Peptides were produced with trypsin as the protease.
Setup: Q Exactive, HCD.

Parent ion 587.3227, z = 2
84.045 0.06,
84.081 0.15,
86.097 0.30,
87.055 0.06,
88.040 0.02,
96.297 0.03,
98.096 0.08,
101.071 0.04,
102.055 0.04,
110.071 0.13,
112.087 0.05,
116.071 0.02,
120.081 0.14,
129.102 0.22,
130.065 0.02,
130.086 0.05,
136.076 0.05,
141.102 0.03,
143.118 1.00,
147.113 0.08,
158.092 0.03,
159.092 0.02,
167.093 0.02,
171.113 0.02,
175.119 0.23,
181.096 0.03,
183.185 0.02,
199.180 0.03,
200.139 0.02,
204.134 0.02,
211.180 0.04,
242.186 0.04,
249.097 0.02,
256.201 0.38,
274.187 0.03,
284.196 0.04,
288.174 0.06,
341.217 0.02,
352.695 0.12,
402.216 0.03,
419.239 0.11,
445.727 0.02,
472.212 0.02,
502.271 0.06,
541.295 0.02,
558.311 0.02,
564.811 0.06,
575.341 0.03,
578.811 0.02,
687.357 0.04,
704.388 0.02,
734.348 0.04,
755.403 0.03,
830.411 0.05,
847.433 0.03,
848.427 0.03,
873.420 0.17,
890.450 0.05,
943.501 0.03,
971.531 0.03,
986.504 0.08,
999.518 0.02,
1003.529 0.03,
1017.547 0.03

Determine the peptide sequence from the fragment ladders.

Precursor (2+) at m/z 587.3227: neutral mass 1172.631 Da.

y-ion ladder, read starting at the C-terminus, from H2O plus a proton (19.018):
y1 175.119: +156.101 = R
y3 419.239: +244.120 = a gap (could be F + P, or L/I + M, in either order)
y4 575.341: +156.102 = R
y5 704.388: +129.047 = E
y(n) 890.450: +186.062 = a gap (could be W, or A + D, or E + G, in either order)
y(n) 1003.529: +113.079 = L/I
Mass difference, last y ion to MH+: 170.11 = L/I with the terminal +57.02

b-ion series, N-terminus onward, starting at 1.007 (a proton):
b1 171.113: +170.106 = L/I with the terminal +57.02
b2 284.196: +113.083 = L/I
b3 341.217: +57.021 = G
b(n) 755.403: +414.186 = unidentified residues
b(n) 999.518: +244.115 = a gap (could be F + P, or L/I + M, in either order)
Gap from the last b ion to MH+ - H2O: 156.11 = R

The complement of y 704.388 lies 129.04 from b 341.217: E

Reading, N- to C-terminus: [Carbamidomethyl]-LLGEER{244.115}R (unresolved stretches are given as masses). Leu and Ile weigh the same, so both are written L.

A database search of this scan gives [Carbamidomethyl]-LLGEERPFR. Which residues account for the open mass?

244.115: PF, 244.121 by calculation
Whole peptide: calculated 1172.630 Da, measured 1172.631.

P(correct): 85%
Matched peaks: a1 (143.118), a2 (256.201), L/I immonium (86.097), y1 (175.119), y7-NH3 (873.420), F immonium (120.081), y5++ (352.695), y3 (419.239), y8-NH3 (986.504), y4++ (288.174), E-H2O immonium (84.045), y8++ (502.271), R-NH3 immonium (112.087), y7 (890.450), b2 (284.196), y5-NH3 (687.357), E immonium (102.055), b6 (755.403), a8 (971.531), y1-NH3 (158.092), y3-NH3 (402.216), y8 (1003.529), y4 (575.341), y4-NH3 (558.311), b1 (171.113), y7++ (445.727), b3 (341.217), b8 (999.518), y5 (704.388), GEER internal (472.212), p-NH3++ (578.811)